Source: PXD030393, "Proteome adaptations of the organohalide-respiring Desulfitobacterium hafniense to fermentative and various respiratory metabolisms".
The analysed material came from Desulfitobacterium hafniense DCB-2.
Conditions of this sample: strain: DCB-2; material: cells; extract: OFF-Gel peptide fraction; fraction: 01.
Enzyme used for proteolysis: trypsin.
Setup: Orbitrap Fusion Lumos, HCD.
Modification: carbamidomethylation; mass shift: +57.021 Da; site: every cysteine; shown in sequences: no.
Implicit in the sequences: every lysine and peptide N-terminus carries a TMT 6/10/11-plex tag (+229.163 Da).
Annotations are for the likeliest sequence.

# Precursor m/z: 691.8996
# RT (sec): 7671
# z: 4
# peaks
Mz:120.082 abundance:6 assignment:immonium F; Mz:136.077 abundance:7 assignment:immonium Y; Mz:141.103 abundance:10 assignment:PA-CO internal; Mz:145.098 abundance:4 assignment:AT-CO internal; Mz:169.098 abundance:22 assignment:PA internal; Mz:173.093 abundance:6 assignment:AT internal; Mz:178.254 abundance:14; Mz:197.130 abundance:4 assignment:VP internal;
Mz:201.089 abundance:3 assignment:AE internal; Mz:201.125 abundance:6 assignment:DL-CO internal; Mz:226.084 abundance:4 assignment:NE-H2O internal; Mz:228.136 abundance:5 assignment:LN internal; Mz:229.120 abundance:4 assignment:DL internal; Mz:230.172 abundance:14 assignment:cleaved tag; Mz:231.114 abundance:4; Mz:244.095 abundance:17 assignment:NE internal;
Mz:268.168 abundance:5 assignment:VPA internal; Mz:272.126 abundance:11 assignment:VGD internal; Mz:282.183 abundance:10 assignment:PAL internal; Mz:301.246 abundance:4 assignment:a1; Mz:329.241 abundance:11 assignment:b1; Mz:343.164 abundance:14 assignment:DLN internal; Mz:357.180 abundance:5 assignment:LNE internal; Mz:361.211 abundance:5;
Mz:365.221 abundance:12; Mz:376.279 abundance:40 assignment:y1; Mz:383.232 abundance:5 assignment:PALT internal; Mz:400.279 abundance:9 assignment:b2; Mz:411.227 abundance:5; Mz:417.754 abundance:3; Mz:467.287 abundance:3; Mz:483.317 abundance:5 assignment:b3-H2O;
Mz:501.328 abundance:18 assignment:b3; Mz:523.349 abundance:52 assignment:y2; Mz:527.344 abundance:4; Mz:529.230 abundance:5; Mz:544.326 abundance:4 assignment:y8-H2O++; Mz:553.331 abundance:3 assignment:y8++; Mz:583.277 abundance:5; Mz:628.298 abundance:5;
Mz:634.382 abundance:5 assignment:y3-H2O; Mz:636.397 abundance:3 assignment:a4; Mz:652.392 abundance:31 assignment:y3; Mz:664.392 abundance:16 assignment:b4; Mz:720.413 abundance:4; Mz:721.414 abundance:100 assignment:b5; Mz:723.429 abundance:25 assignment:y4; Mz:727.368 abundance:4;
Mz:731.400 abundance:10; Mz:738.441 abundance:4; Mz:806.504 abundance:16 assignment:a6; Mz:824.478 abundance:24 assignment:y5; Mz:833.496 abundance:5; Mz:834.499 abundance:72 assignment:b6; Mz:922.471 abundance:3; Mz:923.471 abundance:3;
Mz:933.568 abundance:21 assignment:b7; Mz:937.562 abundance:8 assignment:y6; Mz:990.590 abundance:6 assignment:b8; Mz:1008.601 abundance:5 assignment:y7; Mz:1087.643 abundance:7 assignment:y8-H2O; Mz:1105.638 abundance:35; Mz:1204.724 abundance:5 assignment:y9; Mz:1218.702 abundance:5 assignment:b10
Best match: VATYGIVGDLNEVVPALTAEFK (99%)
Modified residues: only the fixed ones | Chemical formula: C122[13C]8H208N26[15N]2O37 | Calculated mass: 2763.5464 Da | Precursor error: +8.3 ppm | Explained intensity: 83% | From protein: Electron transfer flavoprotein alpha/beta-subunit (Dhaf_2775, B8FX80) | Protein positions: 398-419 | Order not shown by the fragments: D9-L10, N11-V13